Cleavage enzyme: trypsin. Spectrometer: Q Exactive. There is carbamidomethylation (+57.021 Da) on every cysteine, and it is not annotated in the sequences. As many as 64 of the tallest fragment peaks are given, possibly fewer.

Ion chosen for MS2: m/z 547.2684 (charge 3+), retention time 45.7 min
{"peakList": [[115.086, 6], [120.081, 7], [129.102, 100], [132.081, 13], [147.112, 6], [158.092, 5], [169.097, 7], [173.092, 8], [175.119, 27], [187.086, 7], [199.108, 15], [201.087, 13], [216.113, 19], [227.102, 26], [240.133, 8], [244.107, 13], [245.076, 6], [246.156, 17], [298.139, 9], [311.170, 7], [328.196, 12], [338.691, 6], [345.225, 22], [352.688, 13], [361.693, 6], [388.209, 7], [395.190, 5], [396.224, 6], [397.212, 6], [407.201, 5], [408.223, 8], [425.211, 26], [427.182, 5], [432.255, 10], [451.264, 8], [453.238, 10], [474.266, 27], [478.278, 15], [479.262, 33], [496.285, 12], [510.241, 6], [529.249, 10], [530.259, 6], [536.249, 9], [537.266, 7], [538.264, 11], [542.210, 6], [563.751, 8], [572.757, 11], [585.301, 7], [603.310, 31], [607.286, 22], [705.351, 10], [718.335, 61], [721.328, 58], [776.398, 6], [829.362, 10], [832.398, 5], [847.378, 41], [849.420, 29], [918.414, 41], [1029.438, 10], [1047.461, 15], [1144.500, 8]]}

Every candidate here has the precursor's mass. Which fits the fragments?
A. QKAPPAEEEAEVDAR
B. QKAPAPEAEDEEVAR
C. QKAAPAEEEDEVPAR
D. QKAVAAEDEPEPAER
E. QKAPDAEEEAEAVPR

Pick B, QKAPAPEAEDEEVAR. b and y ions matched: 7 for A, 15 for B, 6 for C, 3 for D and 2 for E.

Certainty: 99%
Explained peaks: b2-H2O++ (120.08); y1-NH3 (158.09); internal-AP (169.10); internal-EA-CO (173.09); y1 (175.12); internal-PE-CO (199.11); internal-EA (201.09); internal-PE (227.10); b2-NH3 (240.13); internal-ED (245.08); y2 (246.16); internal-APE (298.14); b3-NH3 (311.17); b3 (328.20); y3 (345.23); b7-H2O++ (352.69); b7++ (361.69); b8-H2O++ (388.21); internal-PAPE (395.19); b8++ (397.21); b4-NH3 (408.22); internal-PEAE (427.18); y4 (474.27); b5-H2O (478.28); b5-NH3 (479.26); b5 (496.29); b10-H2O++ (510.24); internal-PEAED (542.21); y10-H2O++ (563.75); y10++ (572.76); y5-H2O (585.30); y5 (603.31); b7-NH3 (705.35); y6 (718.34); b8-NH3 (776.40); y7-H2O (829.36); y7 (847.38); y8 (918.41); y9-H2O (1029.44); y9 (1047.46); y10 (1144.50)